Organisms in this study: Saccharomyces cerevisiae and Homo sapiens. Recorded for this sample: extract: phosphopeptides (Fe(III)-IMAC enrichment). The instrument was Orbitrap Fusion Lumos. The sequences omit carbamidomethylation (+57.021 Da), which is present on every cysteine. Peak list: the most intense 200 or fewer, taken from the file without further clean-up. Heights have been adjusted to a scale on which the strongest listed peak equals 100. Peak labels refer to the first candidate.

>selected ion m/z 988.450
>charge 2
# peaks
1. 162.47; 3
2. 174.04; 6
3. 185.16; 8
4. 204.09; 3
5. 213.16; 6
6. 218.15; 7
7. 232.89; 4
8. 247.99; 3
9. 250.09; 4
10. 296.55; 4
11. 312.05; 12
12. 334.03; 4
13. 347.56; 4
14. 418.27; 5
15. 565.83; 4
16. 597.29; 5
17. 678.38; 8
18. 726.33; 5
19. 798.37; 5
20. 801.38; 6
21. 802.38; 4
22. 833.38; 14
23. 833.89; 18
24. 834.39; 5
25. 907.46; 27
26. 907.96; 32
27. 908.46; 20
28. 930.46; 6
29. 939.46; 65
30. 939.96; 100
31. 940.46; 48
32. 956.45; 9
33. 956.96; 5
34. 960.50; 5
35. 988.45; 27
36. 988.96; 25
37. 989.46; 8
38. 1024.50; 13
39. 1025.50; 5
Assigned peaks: none
Possible sequences: not identified